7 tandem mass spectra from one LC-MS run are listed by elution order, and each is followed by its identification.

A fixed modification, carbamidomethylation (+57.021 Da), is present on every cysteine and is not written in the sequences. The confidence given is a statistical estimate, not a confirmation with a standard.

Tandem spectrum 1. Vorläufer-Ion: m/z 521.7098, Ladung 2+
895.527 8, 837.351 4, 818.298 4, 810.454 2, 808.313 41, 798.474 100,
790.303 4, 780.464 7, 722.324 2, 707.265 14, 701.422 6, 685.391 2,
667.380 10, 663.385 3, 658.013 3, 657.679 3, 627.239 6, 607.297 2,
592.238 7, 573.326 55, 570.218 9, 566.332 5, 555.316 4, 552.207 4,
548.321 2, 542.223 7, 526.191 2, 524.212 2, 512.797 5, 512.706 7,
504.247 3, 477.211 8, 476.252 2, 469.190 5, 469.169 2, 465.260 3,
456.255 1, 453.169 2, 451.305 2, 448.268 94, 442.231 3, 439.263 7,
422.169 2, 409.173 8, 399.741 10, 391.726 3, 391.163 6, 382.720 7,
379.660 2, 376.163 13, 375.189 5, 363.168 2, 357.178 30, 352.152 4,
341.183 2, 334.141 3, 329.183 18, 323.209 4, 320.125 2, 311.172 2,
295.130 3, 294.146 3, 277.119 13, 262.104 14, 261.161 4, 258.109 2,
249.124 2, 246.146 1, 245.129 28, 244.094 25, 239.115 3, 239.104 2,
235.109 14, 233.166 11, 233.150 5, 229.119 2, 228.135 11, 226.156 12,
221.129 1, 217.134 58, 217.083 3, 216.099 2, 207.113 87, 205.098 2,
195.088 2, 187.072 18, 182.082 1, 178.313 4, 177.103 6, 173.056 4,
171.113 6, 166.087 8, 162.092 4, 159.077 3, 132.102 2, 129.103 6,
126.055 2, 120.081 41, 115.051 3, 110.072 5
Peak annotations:
ion	m/z
H immonium	110.072
F immonium	120.081
y1	182.082
a2	207.113
b2	235.109
y2	239.104
y3	376.163
b8-H2O++	422.169
int DDTH	469.169
y8-H2O++	469.190
y4	477.211
prec-H2O++	512.706
y5	592.238
y6	707.265
y7-H2O	790.303
y7	808.313
Likeliest peptide: SFTDDTHGY
Match confidence: confident
Calculated monoisotopic mass: 1041.4040 Da; Organism: Homo sapiens

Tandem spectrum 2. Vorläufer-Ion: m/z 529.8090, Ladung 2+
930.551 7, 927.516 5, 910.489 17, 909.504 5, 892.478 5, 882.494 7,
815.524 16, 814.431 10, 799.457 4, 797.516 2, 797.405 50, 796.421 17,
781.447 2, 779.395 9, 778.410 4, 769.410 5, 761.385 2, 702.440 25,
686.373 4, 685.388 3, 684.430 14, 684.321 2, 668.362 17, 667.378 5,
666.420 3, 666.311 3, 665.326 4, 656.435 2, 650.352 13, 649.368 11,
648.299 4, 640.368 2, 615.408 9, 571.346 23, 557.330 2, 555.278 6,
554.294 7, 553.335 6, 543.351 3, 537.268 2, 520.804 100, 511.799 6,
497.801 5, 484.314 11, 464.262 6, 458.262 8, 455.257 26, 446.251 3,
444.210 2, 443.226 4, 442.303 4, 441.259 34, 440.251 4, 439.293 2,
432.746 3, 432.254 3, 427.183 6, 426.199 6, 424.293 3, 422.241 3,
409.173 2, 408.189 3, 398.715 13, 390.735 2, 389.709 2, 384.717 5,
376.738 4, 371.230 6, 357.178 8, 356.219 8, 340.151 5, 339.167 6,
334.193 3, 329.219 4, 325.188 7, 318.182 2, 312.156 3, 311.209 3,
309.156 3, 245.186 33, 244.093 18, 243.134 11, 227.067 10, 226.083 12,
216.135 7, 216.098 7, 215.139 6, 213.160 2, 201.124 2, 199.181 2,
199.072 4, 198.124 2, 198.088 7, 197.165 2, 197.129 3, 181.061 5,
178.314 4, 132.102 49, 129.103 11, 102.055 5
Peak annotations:
ion	m/z
E immonium	102.055
y1	132.102
int SK-H2O	198.124
int LS	201.124
int LE-CO	215.139
a2	216.098
int SK	216.135
b2-H2O	226.083
b2-NH3	227.067
int LE	243.134
b2	244.093
y2	245.186
int LSK-H2O	311.209
int LSK	329.219
b6-H2O++	334.193
b3-H2O	339.167
b3-NH3	340.151
y3-H2O	356.219
b3	357.178
int KLE	371.230
b7-H2O++	398.715
b4-H2O	426.199
b4-NH3	427.183
int LSKL	442.303
b4	444.210
b8-H2O++	455.257
int SKLE	458.262
b8++	464.262
int KLEL	484.314
prec-H2O++	520.804
b5-H2O	554.294
b5-NH3	555.278
y5	615.408
b6-H2O	667.378
b6-NH3	668.362
y6-H2O	684.430
b6	685.388
y6	702.440
b7-H2O	796.421
b7-NH3	797.405
y7-H2O	797.516
b7	814.431
y7	815.524
b8-H2O	909.504
b8-NH3	910.489
b8	927.516
y8	930.551
Likeliest peptide: QN(deam)LSKLELL
Match confidence: confident
Calculated monoisotopic mass: 1057.6019 Da; Organism: Homo sapiens

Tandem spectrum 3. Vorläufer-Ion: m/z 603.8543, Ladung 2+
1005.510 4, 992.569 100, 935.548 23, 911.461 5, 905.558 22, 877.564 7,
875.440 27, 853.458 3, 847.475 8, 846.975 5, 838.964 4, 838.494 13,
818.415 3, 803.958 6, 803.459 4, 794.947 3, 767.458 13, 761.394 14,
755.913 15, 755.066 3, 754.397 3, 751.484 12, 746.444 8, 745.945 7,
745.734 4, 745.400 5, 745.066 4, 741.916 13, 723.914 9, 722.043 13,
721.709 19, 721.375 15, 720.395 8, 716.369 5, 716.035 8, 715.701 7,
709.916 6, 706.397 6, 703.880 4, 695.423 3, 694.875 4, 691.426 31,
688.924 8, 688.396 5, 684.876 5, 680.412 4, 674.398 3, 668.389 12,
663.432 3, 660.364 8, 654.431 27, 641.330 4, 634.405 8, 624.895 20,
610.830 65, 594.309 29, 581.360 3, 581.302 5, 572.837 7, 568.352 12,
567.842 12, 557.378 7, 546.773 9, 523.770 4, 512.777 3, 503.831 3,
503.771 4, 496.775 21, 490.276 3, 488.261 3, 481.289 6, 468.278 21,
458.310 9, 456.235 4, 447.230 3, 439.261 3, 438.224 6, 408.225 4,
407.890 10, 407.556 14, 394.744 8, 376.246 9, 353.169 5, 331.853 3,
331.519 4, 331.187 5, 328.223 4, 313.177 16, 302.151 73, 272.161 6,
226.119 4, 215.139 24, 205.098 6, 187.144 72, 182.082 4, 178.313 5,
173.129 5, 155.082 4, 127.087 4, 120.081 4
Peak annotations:
ion	m/z
a2	187.144
y1	205.098
b2	215.139
int GPA	226.119
b3	272.161
y2	302.151
y8++	468.278
int PAVRPL	634.405
y5	668.389
b7	695.423
y6	767.458
y7	838.494
a9	877.564
b9	905.558
y8	935.548
y9	992.569
Likeliest peptide: TLGPAVRPLPW
Match confidence: confident
Calculated monoisotopic mass: 1205.6921 Da; Organism: Homo sapiens; Cleavage: one end was not made by the enzyme

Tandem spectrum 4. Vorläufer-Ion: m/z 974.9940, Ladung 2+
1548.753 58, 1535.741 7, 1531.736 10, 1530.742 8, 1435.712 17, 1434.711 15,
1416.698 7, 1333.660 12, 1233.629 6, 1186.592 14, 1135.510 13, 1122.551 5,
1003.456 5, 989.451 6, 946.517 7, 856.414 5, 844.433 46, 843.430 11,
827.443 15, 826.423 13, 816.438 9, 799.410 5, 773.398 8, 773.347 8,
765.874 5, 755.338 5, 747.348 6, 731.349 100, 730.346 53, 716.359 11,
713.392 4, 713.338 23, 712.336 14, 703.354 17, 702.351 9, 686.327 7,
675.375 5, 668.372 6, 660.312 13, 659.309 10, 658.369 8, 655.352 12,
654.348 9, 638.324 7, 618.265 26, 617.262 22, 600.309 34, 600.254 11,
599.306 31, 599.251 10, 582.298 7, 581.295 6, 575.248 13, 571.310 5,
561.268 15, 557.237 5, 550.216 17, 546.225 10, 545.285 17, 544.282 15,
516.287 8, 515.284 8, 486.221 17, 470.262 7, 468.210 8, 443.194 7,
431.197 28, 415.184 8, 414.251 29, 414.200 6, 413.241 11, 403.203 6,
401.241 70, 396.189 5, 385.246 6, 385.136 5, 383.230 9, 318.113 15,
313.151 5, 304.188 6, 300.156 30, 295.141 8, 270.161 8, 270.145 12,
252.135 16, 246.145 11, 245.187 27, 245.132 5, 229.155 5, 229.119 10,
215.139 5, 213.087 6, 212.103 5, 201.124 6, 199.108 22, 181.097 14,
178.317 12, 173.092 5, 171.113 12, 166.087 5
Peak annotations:
ion	m/z
int PTA-H2O	252.135
int PTA	270.145
int TNP-H2O	295.141
y3	304.188
int TNP	313.151
y4-H2O	383.230
y4	401.241
int TNPT	414.200
b3	414.251
y5	515.284
int PGSTAF	561.268
int PDFTN	575.248
y6-NH3	599.306
b6	655.352
b14-H2O++	765.874
b8	827.443
y10	1122.551
b11	1186.592
b12	1333.660
b13-H2O	1416.698
b13	1434.711
b13 iso1	1435.712
b14-H2O	1530.742
b14-NH3	1531.736
y15	1535.741
b14	1548.753
Likeliest peptide: KVWPGSTAFPDFTNPTAL
Match confidence: fairly confident
Calculated monoisotopic mass: 1947.9731 Da; Organism: Homo sapiens; Cleavage: one end was not made by the enzyme

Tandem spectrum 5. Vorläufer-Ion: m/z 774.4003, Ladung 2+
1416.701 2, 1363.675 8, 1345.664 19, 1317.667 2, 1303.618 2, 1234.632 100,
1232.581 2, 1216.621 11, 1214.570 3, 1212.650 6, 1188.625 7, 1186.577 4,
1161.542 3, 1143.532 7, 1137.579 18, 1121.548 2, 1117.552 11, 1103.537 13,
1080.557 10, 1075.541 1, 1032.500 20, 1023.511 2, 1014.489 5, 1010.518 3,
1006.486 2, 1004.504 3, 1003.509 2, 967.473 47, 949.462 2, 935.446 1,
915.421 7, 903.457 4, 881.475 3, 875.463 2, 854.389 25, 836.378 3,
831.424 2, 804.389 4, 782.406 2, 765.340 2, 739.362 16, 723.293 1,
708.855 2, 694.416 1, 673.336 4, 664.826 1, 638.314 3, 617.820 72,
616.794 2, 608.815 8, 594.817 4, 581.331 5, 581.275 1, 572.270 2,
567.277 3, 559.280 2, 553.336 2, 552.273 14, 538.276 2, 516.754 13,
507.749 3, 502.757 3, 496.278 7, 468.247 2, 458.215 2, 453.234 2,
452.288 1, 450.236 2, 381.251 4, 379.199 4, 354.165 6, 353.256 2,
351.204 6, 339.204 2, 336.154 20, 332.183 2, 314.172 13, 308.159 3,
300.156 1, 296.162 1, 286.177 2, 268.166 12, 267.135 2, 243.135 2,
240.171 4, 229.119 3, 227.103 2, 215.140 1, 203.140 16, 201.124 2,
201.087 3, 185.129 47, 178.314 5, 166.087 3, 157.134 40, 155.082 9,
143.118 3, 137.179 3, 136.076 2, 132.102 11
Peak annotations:
ion	m/z
y1	132.102
int PG	155.082
a2	157.134
b2	185.129
int EA	201.087
int VE-CO	201.124
y2	203.140
int LE-CO	215.140
int EP	227.103
int VE	229.119
int LE	243.135
int PGI	268.166
a3	286.177
b3-H2O	296.162
int VEA	300.156
b3	314.172
y3	332.183
int PGIL	381.251
b5-H2O	450.236
b5	468.247
a6	553.336
b6	581.331
b7	694.416
b8	831.424
y8-H2O	836.378
y8	854.389
y9-H2O	949.462
y9	967.473
b10	1003.509
b10 iso1	1004.504
y10	1080.557
b11	1117.552
y11	1137.579
a12	1188.625
b12	1216.621
y12	1234.632
a13	1317.667
b13	1345.664
y13	1363.675
b14	1416.701
Likeliest peptide: ALEPGILDTANVEAL and a sodium ion in place of a proton (+21.982 Da), position not fixed by the fragments
Match confidence: fairly confident
Organism: Homo sapiens

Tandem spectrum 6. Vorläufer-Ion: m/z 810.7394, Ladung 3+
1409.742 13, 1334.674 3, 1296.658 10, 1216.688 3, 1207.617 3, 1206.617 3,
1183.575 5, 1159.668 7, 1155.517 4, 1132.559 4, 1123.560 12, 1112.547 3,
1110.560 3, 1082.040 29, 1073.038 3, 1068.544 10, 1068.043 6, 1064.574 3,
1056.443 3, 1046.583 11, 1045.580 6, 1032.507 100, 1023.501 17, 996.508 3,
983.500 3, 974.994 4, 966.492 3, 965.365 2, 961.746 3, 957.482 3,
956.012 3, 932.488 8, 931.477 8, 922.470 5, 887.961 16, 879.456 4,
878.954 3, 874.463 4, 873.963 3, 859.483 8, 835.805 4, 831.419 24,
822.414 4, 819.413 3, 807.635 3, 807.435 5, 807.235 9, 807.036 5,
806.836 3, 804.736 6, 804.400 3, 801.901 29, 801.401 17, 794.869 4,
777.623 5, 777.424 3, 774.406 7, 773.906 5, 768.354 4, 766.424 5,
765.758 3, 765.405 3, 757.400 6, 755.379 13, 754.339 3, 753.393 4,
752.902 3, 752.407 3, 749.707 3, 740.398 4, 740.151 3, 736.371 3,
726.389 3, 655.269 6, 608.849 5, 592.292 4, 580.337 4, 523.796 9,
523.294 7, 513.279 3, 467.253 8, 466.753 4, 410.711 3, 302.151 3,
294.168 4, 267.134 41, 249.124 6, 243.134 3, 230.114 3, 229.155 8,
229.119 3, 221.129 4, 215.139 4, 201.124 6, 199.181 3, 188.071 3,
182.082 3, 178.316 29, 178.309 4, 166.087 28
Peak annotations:
ion	m/z
y1	166.087
int IS	201.124
a2	215.139
int DI	229.119
b2	243.134
y2-H2O	249.124
y2	267.134
b4	513.279
b10++	592.292
b6	757.400
b13++	773.906
b13++ iso1	774.406
prec-H2O+++	804.400
prec-NH3+++	804.736
b14-H2O++	822.414
b14++	831.419
b15-H2O++	878.954
b15-NH3++	879.456
b15++	887.961
b16-H2O++	922.470
b16++	931.477
b17++	974.994
b8	983.500
b18-H2O++	1023.501
b18++	1032.507
b19-H2O++	1073.038
b19++	1082.040
b9	1112.547
b20-H2O++	1123.560
b20++	1132.559
b10	1183.575
b11	1296.658
b12	1409.742
Likeliest peptide: ELNRPFPEEAILHDISSN(deam)VTF with an M+1 precursor
Match confidence: fairly confident
Calculated monoisotopic mass: 2428.1911 Da; Organism: Homo sapiens

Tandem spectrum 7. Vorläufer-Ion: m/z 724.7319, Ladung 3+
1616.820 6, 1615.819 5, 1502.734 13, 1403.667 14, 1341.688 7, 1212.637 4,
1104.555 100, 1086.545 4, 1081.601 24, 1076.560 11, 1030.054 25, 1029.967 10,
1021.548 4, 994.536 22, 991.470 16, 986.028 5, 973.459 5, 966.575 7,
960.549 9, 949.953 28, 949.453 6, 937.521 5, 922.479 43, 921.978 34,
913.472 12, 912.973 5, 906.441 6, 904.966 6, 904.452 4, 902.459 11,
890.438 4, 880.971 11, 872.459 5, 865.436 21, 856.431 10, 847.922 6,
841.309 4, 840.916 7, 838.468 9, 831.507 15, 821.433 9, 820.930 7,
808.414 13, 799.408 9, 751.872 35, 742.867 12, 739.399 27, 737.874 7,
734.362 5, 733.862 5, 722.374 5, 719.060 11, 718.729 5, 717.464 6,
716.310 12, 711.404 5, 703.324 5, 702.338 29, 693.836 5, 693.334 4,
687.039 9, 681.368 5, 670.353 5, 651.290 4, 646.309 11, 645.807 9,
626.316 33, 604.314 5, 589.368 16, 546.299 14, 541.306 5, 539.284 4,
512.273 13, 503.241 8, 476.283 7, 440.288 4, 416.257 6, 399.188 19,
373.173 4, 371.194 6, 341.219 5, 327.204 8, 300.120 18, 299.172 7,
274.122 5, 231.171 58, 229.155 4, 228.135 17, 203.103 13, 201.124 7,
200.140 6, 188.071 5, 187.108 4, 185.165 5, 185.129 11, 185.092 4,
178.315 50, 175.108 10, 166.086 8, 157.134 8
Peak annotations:
ion	m/z
a2	157.134
b2	185.129
b3	299.172
y7++	416.257
y4	476.283
b10++	541.306
y9++	546.299
y5	589.368
y18+++	687.039
y6	717.464
prec-H2O+++	718.729
prec-NH3+++	719.060
y7	831.507
y15-NH3++	872.459
y15++	880.971
y16++	937.521
y8	960.549
b9	966.575
y17-NH3++	986.028
y17++	994.536
y18-NH3++	1021.548
y18++	1030.054
b10	1081.601
b11	1212.637
b12	1341.688
Likeliest peptide: IANIGRLVEDMENKIRSTL
Match confidence: confident
Calculated monoisotopic mass: 2171.1732 Da; Organism: Homo sapiens; Cleavage: one end was not made by the enzyme

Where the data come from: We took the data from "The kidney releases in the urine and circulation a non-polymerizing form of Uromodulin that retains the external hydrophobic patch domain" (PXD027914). Source organism: Homo sapiens. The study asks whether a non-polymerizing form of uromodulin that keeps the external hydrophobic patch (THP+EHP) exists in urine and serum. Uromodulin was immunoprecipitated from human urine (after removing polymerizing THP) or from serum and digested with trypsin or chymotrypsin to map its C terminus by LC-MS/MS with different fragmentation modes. Sample conditions: method: Orbitrap Fusion Lumos, chymotrypsin digest, EThcD. Protease: chymotrypsin. Fragment ions were generated by HCD.